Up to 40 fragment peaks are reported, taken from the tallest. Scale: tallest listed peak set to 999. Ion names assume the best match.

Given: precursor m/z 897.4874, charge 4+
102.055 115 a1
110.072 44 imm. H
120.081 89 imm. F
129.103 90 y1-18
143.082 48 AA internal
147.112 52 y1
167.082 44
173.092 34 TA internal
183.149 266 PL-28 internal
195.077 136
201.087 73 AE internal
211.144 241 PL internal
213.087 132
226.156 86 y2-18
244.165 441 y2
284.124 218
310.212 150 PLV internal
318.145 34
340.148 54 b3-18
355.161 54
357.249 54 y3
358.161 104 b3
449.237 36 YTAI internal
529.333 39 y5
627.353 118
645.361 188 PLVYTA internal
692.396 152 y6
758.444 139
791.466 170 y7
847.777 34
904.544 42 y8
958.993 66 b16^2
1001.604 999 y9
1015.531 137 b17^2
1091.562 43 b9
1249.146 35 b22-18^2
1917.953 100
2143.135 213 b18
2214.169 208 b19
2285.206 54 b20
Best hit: ELDIKETYVFELDLHALLAAETAPLVYTAIPK
Confidence: 0.90
PTMs: none
Molecular formula: C168H264N36O50
Monoisotopic mass: 3585.9222 Da
Matched intensity: 81%
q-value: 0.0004
Organism: Bacillus subtilis

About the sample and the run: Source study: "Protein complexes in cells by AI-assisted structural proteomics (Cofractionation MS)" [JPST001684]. The sample was obtained from Bacillus subtilis subsp. subtilis str. 168. Recorded for this sample: strain: 168. Digested with trypsin. The experiment used Q Exactive as its mass spectrometer.